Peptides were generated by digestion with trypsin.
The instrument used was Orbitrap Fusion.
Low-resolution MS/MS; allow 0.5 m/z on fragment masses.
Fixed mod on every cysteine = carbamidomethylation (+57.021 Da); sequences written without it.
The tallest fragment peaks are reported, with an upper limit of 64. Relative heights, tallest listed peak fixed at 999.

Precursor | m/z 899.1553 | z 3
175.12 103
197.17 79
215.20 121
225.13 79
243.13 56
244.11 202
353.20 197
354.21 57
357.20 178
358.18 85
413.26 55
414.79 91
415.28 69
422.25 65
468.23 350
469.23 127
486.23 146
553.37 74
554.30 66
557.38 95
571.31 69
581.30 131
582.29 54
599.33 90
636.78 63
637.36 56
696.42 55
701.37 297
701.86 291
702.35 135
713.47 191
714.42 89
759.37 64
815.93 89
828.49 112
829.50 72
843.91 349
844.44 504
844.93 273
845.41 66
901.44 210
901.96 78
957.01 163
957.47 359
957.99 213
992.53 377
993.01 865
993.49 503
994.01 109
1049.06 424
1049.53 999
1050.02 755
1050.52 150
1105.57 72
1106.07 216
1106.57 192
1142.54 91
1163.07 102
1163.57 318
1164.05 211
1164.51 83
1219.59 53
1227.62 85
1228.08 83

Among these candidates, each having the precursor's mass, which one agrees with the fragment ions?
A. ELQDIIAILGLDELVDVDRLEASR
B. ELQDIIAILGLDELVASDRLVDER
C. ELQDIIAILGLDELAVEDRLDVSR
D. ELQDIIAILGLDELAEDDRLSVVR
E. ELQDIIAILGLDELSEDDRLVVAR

Answer: E, ELQDIIAILGLDELSEDDRLVVAR.

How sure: secure, 99%
Identified fragments: y1 (175.12), a2 (215.20), b2-H2O (225.13), b2 (243.13), b3-H2O (353.20), y7(2+) (414.79), y12(3+) or b4-H2O (468.23), b4 (486.23), y5 (557.38), b5-H2O (581.30), b5 (599.33), y11(2+) (636.78), y6-NH3 (696.42), y12(2+) (701.37), y6 (713.47), y6 isotope (714.42), y7 (828.49), y7 isotope (829.50), y15(2+) (844.44), y17(2+) (957.47), y18(2+) (993.01), y19(2+) (1049.53), y20(2+) (1106.07), y10-NH3 (1142.54), y21(2+) (1163.57), y22(2+) (1227.62)